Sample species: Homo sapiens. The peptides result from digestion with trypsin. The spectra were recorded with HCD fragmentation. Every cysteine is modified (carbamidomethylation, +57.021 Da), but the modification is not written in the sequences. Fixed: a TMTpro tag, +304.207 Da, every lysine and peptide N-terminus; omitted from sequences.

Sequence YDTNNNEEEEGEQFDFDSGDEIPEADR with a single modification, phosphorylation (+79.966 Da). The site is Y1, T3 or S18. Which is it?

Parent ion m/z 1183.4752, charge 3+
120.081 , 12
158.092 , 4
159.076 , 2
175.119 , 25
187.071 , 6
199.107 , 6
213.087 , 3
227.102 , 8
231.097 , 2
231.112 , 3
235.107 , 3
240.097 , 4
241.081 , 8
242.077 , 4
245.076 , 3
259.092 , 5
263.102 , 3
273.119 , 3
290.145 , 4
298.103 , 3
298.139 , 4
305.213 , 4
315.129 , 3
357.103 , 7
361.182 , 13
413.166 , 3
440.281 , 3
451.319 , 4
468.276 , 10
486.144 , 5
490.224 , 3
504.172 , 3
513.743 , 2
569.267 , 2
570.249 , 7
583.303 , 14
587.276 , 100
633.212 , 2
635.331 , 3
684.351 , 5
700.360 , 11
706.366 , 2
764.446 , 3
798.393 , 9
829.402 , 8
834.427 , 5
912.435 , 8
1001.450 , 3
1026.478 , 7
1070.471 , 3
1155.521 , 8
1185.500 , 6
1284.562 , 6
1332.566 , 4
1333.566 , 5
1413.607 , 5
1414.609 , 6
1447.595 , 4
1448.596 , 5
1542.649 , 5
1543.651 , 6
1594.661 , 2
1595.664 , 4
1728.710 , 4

S18 fits b4 at 798.393, b5 at 912.435 and b7 at 1155.521; the alternative, T3, fails to. Checked against b1 at 468.276, b2 at 583.303 and b4 at 798.393: S18 fits, no fit for Y1. The position is S18, as in YDTNNNEEEEGEQFDFDS[Phospho]GDEIPEADR.

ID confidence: 0.99
Assignments:
120.081	Imm-F
158.092	y1-NH3
159.076	int. EG-CO
175.119	y1
187.071	int. EG
199.107	int. PE-CO
227.102	int. PE
231.097	int. EE-CO
235.107	int. FD-CO
241.081	int. EE-H2O
245.076	int. DE
259.092	int. EE
263.102	int. FD
273.119	y2-NH3
290.145	y2
298.139	int. PEA
305.213	cleaved tag
315.129	int. GEQ
361.182	y3
413.166	int. PEAD
440.281	a1
468.276	b1
490.224	y4
569.267	y5-H2O
570.249	y5-NH3
583.303	b2
587.276	y5
684.351	b3
700.360	y6
798.393	b4
829.402	y7
912.435	b5
1001.450	y9
1026.478	b6
1070.471	y10-H3PO4
1155.521	b7
1185.500	y11-H3PO4
1284.562	b8
1332.566	y12-H3PO4
1333.566	y12-H3PO4 iso1
1413.607	b9
1414.609	b9 iso1
1447.595	y13-H3PO4
1448.596	y13-H3PO4 iso1
1542.649	b10
1543.651	b10 iso1
1594.661	y14-H3PO4
1595.664	y14-H3PO4 iso1
1728.710	b12